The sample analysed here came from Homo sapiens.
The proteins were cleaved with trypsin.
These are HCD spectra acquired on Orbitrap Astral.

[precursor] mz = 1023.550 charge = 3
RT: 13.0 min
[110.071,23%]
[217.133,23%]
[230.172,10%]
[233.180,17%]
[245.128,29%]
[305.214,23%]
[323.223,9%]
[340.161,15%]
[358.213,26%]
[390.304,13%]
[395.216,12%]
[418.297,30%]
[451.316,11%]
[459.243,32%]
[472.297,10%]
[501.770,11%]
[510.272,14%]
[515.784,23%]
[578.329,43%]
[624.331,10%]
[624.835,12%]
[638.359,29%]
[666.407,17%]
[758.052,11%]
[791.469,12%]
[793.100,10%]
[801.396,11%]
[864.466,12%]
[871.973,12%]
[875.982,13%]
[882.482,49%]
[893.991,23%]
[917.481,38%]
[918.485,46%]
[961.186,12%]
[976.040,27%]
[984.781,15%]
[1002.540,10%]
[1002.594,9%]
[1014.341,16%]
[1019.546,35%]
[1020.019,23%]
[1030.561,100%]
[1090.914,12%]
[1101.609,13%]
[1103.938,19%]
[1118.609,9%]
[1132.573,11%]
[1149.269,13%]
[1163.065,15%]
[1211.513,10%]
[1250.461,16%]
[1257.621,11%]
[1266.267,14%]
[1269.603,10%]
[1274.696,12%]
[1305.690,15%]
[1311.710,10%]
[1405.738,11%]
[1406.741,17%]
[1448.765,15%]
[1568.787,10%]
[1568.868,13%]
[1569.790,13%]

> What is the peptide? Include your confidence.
{"[TMTpro]-LC[Carbamidomethyl]PGGQLPFLLYGTEVHTDTNK[TMTpro]": "very high, 99%"}

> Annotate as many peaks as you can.
mz,ion
110.071,immonium H
305.214,cleaved tag
340.161,int. PGGQ
358.213,int. LPF
390.304,a1
418.297,b1
451.316,y1
501.770,y6-NH3^2+
510.272,y6^2+
578.329,b2
624.331,y8^2+
624.835,y8^2+ isotope
666.407,y3
864.466,y5-H2O
882.482,y5
917.481,b6
1019.546,y6
1030.561,b7
1118.609,y7
1274.696,b9
1405.738,y10
1406.741,y10 isotope
1568.787,y11
1569.790,y11 isotope